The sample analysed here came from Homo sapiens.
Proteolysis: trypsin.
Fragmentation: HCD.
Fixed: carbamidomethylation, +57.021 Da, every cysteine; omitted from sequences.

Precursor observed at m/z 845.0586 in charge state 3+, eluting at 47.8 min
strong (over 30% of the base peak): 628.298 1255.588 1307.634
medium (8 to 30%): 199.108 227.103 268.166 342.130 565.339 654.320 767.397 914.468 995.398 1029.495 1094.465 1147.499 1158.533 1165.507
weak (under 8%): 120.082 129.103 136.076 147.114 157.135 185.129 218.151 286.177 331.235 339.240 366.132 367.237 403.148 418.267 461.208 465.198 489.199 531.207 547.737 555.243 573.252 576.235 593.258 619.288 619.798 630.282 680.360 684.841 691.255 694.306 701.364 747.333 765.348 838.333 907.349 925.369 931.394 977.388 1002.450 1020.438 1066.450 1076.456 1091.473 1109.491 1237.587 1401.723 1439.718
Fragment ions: [(147.114, "y1"), (218.151, "y2"), (331.235, "y3"), (418.267, "y4"), (565.339, "y5"), (680.360, "y6"), (767.397, "y7"), (914.468, "y8"), (1029.495, "y9"), (1158.533, "y10"), (1255.588, "y11"), (628.298, "y11 2+"), (684.841, "y12 2+"), (1439.718, "y13"), (366.132, "b3"), (465.198, "b4"), (593.258, "b5"), (694.306, "b6"), (765.348, "b7"), (995.398, "b9"), (1094.465, "b10"), (1165.507, "b11"), (129.103, "y1-H2O"), (1237.587, "y11-H2O"), (619.288, "y11-H2O 2+"), (576.235, "b5-NH3"), (747.333, "b7-H2O"), (977.388, "b9-H2O"), (1076.456, "b10-H2O"), (1147.499, "b11-H2O"), (157.135, "internal-AI-CO"), (185.129, "internal-AI"), (199.108, "internal-PE-CO"), (227.103, "internal-PE"), (342.130, "internal-PED"), (403.148, "internal-TADD"), (489.199, "internal-PEDF"), (691.255, "internal-PEDFSD"), (120.082, "immonium F"), (136.076, "immonium Y")]
Sequence: YSDVQTADDVAIPEDFSDFSLAK
Estimated confidence: high
Modifications: none; Molecular formula: C112H165N25O42; Monoisotopic mass: 2532.1544 Da; Error: -0.2 ppm; Explained intensity: 79%; From protein: Testis-expressed protein 9 (TEX9, Q8N6V9); Protein positions: 137-159; Species: Homo sapiens